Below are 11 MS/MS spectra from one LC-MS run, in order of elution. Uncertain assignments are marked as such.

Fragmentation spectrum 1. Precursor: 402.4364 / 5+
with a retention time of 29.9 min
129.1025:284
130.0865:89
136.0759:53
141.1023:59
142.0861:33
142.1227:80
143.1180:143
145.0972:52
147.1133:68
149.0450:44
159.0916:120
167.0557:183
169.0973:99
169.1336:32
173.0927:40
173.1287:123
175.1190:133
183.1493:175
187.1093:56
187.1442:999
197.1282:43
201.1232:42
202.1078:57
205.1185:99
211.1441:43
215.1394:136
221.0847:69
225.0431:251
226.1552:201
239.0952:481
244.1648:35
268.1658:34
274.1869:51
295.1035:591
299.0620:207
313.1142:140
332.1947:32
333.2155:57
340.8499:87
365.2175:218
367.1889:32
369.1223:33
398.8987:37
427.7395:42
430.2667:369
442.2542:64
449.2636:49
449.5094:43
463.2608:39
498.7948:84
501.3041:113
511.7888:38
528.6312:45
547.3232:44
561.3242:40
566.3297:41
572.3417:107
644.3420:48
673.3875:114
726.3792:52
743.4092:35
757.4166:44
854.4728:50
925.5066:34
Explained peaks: 147.1133 is y1, 333.2155 is y2, 430.2667 is y3, 501.3041 is y4, 572.3417 is y5, 673.3875 is y6, 528.6312 is y14^3, 566.3297 is y15^3, 215.1394 is b2, 129.1025 is y1-H2O, 130.0865 is y1-NH3, 197.1282 is b2-H2O, 187.1442 is a2, 268.1658 is internal PAV, 726.3792 is internal PITREE
Top hit: TIPITREEKPAVTAAPK[Carboxymethyl]K - 70%
Observed mass: 2007.146 Da

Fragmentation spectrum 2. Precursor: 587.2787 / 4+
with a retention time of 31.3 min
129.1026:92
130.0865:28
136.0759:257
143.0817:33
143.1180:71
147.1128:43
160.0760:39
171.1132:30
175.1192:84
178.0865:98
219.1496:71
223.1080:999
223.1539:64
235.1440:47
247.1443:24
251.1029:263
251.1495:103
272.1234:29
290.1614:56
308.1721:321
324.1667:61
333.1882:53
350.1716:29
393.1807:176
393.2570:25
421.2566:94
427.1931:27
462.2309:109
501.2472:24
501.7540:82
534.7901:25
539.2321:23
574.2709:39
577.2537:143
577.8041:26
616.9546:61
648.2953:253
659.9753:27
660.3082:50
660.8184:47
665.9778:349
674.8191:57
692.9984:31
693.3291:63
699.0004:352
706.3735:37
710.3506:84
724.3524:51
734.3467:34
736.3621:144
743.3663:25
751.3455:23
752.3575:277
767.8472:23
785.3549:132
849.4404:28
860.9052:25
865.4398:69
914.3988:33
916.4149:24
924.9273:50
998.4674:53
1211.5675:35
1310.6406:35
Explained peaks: 175.1192 is y1, 333.1882 is y3, 462.2309 is y4, 577.2537 is y5, 648.2953 is y6, 785.3549 is y7, 393.1807 is y7^2, 914.3988 is y8, 539.2321 is y9^2, 860.9052 is y14^2, 574.2709 is y14^3, 924.9273 is y15^2, 616.9546 is y15^3, 998.4674 is y16^2, 665.9778 is y16^3, 699.0004 is y17^3, 251.1029 is b2, 350.1716 is b3, 916.4149 is y15-NH3^2, 223.1080 is a2, 219.1496 is internal VF-CO, 247.1443 is internal VF, 136.0759 is imm(Y)
Top hit: SYVFQTRKEQ[Deamidated]YEHADEASR isolated at M+1 - 65%; alternatively SYVFQ[Deamidated]TRKEQYEHADEASR isolated at M+1 - 25%
Observed mass: 2345.086 Da (M+1 peak)

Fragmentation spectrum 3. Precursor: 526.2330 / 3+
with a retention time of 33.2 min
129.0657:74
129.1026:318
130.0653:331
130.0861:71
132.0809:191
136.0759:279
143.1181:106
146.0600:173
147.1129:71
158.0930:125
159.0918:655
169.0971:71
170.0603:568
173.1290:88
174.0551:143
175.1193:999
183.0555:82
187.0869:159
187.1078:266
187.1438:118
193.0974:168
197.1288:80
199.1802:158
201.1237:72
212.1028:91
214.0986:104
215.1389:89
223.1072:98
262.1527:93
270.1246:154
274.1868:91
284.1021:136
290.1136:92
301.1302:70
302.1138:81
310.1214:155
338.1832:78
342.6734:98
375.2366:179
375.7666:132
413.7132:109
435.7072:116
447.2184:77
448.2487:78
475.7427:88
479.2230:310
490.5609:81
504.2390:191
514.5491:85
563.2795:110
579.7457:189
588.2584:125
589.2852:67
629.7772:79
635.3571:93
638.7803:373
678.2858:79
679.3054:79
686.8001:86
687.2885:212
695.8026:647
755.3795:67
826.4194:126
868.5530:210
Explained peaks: 175.1193 is y1, 435.7072 is y7^2, 479.2230 is y8^2, 588.2584 is y9^2, 638.7803 is y10^2, 695.8026 is y11^2, 301.1302 is b2, 158.0930 is y1-NH3, 579.7457 is y9-NH3^2, 629.7772 is y10-H2O^2, 686.8001 is y11-H2O^2, 687.2885 is y11-NH3^2, 284.1021 is b2-NH3, 136.0759 is imm(Y), 159.0918 is imm(W)
Top hit: WNTW[Dioxidation]SSSYRSDR - 90%
Calculated mass: 1575.6702 Da
Bonds covered: 6 of 11
Observed mass: 1575.677 Da

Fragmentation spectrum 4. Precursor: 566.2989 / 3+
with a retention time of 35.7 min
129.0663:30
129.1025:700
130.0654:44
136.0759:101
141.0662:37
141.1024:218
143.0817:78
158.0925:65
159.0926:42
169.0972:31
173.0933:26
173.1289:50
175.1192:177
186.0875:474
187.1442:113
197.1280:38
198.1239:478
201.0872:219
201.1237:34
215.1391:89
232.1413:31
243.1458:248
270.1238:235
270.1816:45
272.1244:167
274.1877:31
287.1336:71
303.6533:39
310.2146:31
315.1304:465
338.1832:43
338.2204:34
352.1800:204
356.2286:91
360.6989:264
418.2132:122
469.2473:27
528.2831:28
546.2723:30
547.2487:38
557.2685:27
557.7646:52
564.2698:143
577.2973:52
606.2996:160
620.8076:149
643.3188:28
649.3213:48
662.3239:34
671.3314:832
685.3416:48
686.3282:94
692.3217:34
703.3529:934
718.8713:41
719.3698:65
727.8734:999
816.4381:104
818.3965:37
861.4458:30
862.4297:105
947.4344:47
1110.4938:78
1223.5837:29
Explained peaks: 175.1192 is y1, 232.1413 is y2, 360.6989 is y6^2, 418.2132 is y7^2, 564.2698 is y9^2, 620.8076 is y10^2, 671.3314 is y11^2, 727.8734 is y12^2, 243.1458 is b2, 356.2286 is b3, 158.0925 is y1-NH3, 818.3965 is y7-NH3, 947.4344 is y8-NH3, 1110.4938 is y9-NH3, 1223.5837 is y10-NH3, 662.3239 is y11-H2O^2, 718.8713 is y12-H2O^2, 338.2204 is b3-H2O, 186.0875 is internal QG, 187.1442 is internal IT-CO, 197.1280 is internal IT-H2O, 215.1391 is internal IT, 136.0759 is imm(Y), 719.3698 is y12-H2O^2 iso1
Top hit: GK[Carbamidomethyl]ITLYEDRGFQGR - 45%; alternatively [Carbamidomethyl]-GKITLYEDRGFQGR - 25%
The peaks do not settle the modification site.
Observed mass: 1695.875 Da

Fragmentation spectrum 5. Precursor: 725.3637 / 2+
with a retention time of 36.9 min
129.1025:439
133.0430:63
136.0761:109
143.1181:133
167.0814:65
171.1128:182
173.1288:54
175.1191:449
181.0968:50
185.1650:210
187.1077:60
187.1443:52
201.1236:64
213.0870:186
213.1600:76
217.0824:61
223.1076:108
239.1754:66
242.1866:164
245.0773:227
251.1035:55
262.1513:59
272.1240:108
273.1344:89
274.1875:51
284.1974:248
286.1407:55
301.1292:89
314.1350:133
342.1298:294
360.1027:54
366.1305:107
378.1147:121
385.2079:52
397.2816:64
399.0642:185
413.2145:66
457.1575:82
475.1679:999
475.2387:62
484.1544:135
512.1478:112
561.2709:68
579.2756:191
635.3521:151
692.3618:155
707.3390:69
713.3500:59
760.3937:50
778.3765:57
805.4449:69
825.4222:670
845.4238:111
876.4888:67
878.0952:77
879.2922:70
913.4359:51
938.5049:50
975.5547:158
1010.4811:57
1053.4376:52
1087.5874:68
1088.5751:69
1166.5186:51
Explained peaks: 378.1147 is y3, 475.1679 is y4, 1053.4376 is y9, 1166.5186 is y10, 171.1128 is b2, 284.1974 is b3, 397.2816 is b4, 975.5547 is b9, 245.0773 is y2-H2O, 360.1027 is y3-H2O, 457.1575 is y4-H2O, 143.1181 is a2, 342.1298 is internal EPD, 136.0761 is imm(Y)
Top hit: VAIIKGTYEPDED - 80%
Observed mass: 1448.713 Da

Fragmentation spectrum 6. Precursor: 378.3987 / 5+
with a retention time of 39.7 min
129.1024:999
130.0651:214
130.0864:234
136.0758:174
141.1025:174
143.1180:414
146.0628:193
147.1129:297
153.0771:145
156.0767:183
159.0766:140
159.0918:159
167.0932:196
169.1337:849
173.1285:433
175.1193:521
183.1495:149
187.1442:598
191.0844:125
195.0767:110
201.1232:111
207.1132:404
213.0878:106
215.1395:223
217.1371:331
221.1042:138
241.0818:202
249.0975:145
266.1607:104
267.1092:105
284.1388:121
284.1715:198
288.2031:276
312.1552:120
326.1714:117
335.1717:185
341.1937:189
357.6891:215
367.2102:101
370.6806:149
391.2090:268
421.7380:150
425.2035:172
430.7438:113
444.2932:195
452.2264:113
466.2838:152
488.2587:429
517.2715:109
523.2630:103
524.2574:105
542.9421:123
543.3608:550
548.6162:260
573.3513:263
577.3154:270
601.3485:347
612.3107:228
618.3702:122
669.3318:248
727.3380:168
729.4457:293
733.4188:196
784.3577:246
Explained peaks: 147.1129 is y1, 284.1715 is y2, 207.1132 is y3^2, 612.3107 is y5, 727.3380 is y6, 129.1024 is y1-H2O, 130.0864 is y1-NH3, 266.1607 is y2-H2O, 523.2630 is y4-H2O, 143.1180 is a1
Top hit: [Carbamidomethyl]-LMSFRPIKMDAQEHK - 25%; alternatively LMSFRPIKMDAQE[Carbamidomethyl]HK - 5%; alternatively LMSFRPIK[Carbamidomethyl]MDAQEHK - 5%
The peaks do not settle the modification site.
Observed mass: 1886.957 Da

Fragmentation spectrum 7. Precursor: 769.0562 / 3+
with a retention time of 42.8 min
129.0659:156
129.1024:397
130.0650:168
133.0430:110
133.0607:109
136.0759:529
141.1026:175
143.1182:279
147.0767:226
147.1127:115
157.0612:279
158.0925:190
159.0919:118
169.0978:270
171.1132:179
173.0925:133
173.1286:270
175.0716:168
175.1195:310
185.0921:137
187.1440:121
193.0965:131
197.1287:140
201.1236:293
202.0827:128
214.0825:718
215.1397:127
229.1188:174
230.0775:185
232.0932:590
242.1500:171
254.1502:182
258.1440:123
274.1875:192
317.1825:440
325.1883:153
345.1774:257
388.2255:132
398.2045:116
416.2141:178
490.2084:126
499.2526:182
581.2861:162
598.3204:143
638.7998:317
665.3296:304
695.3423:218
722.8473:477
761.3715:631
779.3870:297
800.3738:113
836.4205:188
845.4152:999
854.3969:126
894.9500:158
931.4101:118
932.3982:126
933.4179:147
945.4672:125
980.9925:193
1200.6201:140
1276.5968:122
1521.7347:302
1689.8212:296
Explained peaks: 133.0607 is y2, 854.3969 is y9, 1521.7347 is y15, 761.3715 is y15^2, 1689.8212 is y17, 845.4152 is y17^2, 894.9500 is y18^2, 945.4672 is y19^2, 980.9925 is y20^2, 175.0716 is b2, 232.0932 is b3, 345.1774 is b4, 416.2141 is b5, 157.0612 is b2-H2O, 214.0825 is b3-H2O, 398.2045 is b5-H2O, 499.2526 is b6-H2O, 598.3204 is b7-H2O, 147.0767 is a2, 317.1825 is a4, 129.0659 is internal GA, 141.1026 is internal PA-CO, 143.1182 is internal GL-CO, 169.0978 is internal PA, 171.1132 is internal GL, 173.0925 is internal AT, 173.1286 is internal TV-CO, 197.1287 is internal VP, 201.1236 is internal TV, 229.1188 is internal VE, 242.1500 is internal GLA, 258.1440 is internal SGL
Top hit: SSGLATVPAPGLERDHGAVEDLGG - 90%
Calculated mass: 2304.1346 Da
Bonds covered: 9 of 23
Observed mass: 2304.147 Da
Termini: one end was not made by the enzyme

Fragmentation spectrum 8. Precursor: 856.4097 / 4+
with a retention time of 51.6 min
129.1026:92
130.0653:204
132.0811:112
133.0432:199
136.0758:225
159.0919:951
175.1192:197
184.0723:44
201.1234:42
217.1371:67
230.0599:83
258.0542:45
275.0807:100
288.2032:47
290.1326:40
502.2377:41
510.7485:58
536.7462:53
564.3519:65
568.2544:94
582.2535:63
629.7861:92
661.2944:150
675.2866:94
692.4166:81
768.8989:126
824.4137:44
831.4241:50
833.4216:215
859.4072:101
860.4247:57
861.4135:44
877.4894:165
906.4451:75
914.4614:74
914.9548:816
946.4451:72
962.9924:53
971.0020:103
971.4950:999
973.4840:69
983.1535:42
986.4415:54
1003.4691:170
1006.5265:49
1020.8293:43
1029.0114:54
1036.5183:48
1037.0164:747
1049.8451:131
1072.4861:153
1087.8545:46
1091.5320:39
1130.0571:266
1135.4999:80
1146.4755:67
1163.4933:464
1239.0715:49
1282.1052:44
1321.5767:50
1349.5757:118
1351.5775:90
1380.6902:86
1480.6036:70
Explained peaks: 175.1192 is y1, 288.2032 is y2, 564.3519 is y4, 692.4166 is y5, 877.4894 is y7, 1006.5265 is y8, 1380.6902 is y11, 768.8989 is y12^2, 833.4216 is y13^2, 914.9548 is y14^2, 971.4950 is y15^2, 1037.0164 is y16^2, 1130.0571 is y17^2, 1282.1052 is y20^2, 1020.8293 is y24^3, 1049.8451 is y25^3, 1087.8545 is y26^3, 275.0807 is b2, 859.4072 is b7, 946.4451 is b8, 1003.4691 is b9, 502.2377 is b9^2, 1163.4933 is b10, 582.2535 is b10^2, 1349.5757 is b11, 675.2866 is b11^2, 1480.6036 is b12, 824.4137 is y13-H2O^2, 906.4451 is y14-NH3^2, 962.9924 is y15-NH3^2, 258.0542 is b2-NH3, 986.4415 is b9-NH3, 1146.4755 is b10-NH3, 133.0432 is a1, 1135.4999 is a10, 1321.5767 is a11, 201.1234 is internal SI, 136.0758 is imm(Y), 159.0919 is imm(W)
Top hit: C[Carbamidomethyl]NSIRVESGC[Carbamidomethyl]WMLYERPNYQ[Deamidated]GQQYLLR isolated at M+1 - 60%; alternatively C[Carbamidomethyl]NSIRVESGC[Carbamidomethyl]WMLYERPN[Deamidated]YQGQQYLLR isolated at M+1 - 30%
Observed mass: 3421.610 Da (M+1 peak)

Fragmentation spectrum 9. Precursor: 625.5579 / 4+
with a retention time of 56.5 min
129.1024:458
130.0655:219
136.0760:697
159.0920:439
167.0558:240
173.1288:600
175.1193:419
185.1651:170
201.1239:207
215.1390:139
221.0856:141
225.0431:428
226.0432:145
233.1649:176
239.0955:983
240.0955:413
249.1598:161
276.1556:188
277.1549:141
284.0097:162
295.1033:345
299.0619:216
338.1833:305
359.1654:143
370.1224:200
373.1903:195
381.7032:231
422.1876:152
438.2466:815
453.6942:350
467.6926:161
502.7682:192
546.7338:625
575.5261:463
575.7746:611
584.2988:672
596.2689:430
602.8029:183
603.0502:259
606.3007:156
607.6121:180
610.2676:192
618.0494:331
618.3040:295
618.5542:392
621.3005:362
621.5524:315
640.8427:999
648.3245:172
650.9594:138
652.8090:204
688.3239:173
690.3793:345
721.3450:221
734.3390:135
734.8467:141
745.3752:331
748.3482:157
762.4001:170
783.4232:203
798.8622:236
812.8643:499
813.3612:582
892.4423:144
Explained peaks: 175.1193 is y1, 276.1556 is y4^2, 762.4001 is y6, 381.7032 is y6^2, 438.2466 is y7^2, 502.7682 is y8^2, 584.2988 is y9^2, 640.8427 is y10^2, 690.3793 is y11^2, 783.4232 is y12^2, 688.3239 is y16^3, 721.3450 is y17^3, 575.5261 is y18^4, 201.1239 is b2, 338.1833 is b3, 359.1654 is b6^2, 467.6926 is b8^2, 610.2676 is b10^2, 748.3482 is b12^2, 812.8643 is b13^2, 648.3245 is y5-NH3, 745.3752 is y6-NH3, 373.1903 is y6-NH3^2, 173.1288 is a2, 621.3005 is prec-NH3^4, 249.1598 is internal LY-CO, 277.1549 is internal LY, 136.0760 is imm(Y), 159.0920 is imm(W), 575.7746 is y18^4 iso1, 621.5524 is prec-NH3^4 iso1, 813.3612 is b13^2 iso1
Top hit: SLHVLEGC[Carbamidomethyl]WVLYELPNYRGR + a potassium ion in place of a proton (+37.956 Da) (site open) - 90%
Observed mass: 2498.202 Da

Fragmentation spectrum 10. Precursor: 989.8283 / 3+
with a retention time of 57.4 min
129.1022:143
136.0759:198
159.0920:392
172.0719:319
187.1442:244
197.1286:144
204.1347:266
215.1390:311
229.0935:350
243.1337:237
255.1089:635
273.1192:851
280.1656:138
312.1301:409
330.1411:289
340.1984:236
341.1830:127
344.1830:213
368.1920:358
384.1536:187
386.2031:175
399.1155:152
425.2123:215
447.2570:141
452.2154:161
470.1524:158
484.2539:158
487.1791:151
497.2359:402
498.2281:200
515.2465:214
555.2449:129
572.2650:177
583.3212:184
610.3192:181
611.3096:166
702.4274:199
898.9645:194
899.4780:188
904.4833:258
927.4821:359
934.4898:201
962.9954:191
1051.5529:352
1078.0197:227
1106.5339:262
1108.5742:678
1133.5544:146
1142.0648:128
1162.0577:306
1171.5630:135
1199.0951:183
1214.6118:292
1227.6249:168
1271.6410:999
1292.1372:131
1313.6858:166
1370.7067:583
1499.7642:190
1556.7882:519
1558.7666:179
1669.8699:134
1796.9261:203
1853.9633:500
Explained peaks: none
Top hit: no confident match
Observed mass: 2966.463 Da

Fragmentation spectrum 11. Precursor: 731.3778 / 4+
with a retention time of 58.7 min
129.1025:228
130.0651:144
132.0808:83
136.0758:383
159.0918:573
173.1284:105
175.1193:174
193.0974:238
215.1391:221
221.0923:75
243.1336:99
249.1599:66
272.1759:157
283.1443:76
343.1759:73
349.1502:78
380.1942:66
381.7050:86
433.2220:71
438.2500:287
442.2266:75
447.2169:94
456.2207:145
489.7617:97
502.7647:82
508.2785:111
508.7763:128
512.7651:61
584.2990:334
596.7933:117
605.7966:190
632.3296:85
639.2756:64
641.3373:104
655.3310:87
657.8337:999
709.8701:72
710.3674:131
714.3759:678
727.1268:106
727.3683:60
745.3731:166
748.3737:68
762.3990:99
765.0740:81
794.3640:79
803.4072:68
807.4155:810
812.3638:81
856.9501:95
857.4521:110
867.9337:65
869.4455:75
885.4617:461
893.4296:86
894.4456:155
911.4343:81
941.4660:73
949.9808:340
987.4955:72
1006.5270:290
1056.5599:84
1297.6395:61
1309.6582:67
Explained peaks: none
Top hit: not identified
Observed mass: 2921.482 Da

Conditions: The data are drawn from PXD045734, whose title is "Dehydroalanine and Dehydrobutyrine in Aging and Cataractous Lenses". Derived from Homo sapiens. Recorded for this sample: material: lens fiber cells; extract: urea-insoluble fraction; lens region: inner nucleus. The peptides come from proteins digested with trypsin. Spectra were recorded on Q Exactive using HCD fragmentation.